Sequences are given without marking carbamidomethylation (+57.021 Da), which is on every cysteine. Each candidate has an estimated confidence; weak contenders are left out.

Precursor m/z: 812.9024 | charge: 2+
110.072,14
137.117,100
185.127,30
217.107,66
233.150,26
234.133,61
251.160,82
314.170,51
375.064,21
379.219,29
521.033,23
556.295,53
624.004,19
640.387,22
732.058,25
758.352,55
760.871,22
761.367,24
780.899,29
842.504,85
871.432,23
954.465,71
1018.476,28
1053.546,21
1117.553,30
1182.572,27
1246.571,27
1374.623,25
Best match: NK(+8)QEVM(ox)ISDLEER(+10)
Confidence: 0.99
Mods: a heavy SILAC label on K2, oxidation on M6 and a heavy SILAC label on R13; Explained intensity: 61%; Measured neutral mass: 1623.790 Da; Order taken from the database: N1-K2
Fragment assignments: {"y1": 185.13, "y2": 314.17, "y4": 556.30, "y6": 758.35, "y7": 871.43, "y8": 1018.48, "y9": 1117.55, "y10": 1246.57, "y11": 1374.62, "b2": 251.16, "b3": 379.22, "b8": 954.47, "b10": 1182.57, "y9-CH4SO": 1053.55, "b2-H2O": 233.15, "b2-NH3": 234.13, "precursor-CH4SO++": 780.90}

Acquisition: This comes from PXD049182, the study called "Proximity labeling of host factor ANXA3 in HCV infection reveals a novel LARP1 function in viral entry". Experimental condition: organism: Homo sapiens; hepatitis C virus; strain: Huh7.5; material: cell lysate streptavidin pull-down; extract: biotinylated proteins, streptavidin enrichment, in-gel trypsin digest. Proteins were subjected to digestion with trypsin. These are HCD spectra acquired on Q Exactive.